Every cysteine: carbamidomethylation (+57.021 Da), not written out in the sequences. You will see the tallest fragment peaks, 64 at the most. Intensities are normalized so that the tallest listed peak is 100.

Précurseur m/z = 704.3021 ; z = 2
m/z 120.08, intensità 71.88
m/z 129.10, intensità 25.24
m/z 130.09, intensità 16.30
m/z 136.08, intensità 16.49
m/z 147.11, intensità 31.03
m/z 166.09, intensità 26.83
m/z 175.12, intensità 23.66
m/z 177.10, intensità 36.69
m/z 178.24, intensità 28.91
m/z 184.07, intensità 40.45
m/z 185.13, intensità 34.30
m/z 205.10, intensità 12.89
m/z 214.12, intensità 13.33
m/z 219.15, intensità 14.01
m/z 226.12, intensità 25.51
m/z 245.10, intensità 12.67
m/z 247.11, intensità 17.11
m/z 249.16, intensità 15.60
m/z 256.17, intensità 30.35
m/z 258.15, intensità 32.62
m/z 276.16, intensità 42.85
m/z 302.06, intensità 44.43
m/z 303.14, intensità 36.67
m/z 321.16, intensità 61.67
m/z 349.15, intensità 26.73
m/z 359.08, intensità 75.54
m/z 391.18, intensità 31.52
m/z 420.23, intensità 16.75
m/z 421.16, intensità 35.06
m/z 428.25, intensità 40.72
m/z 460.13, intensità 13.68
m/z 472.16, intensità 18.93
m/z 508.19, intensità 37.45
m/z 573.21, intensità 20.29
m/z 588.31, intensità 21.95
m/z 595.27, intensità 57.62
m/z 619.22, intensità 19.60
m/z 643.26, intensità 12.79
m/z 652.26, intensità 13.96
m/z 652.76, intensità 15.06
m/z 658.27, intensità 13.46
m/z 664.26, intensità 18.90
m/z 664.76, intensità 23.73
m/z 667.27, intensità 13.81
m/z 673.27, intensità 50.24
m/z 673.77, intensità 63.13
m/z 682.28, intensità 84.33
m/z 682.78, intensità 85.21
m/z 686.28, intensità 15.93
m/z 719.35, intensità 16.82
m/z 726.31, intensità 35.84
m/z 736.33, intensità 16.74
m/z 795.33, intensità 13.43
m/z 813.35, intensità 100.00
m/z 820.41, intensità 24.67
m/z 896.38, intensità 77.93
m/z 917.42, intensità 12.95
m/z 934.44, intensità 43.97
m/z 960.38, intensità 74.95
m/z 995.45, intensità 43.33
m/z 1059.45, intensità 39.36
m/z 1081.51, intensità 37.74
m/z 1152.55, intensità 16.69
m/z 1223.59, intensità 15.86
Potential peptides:
* GSGFVM(ox)SMGFDEK: confident
Molecular formula: C60H90N14O21S2
Intensity explained: 40%
Cleavages seen: 8 of 12
Residues whose order the peaks leave open: G1-F4, G9-F10
Peak annotations: 120.08 -> Imm-F | 129.10 -> y1-H2O | 130.09 -> y1-NH3 | 147.11 -> y1 | 184.07 -> b3-H2O | 258.15 -> y2-H2O | 276.16 -> y2 | 321.16 -> a4 | 349.15 -> b4 | 391.18 -> y3 | 595.27 -> y5 | 667.27 -> y12-NH3^2 | 726.31 -> y6 | 795.33 -> y7-H2O | 813.35 -> y7 | 896.38 -> y8-CH4SO | 960.38 -> y8 | 995.45 -> y9-CH4SO | 1059.45 -> y9
Likely interfering peptide: LAAAFNTMGENLR [z=2] - 175.12 -> y1 | 185.13 -> b2 | 256.17 -> b3 | 588.31 -> y5 | 719.35 -> y6 | 820.41 -> b8 | 934.44 -> y8 | 1081.51 -> y9 | 1152.55 -> y10 | 1223.59 -> y11

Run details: The specimen is from Moorella thermoacetica ATCC 39073. Sample details: strain: ATCC 39073. Enzyme used for proteolysis: trypsin. The mass spectrometer used was Orbitrap Fusion Lumos, with HCD as the fragmentation method.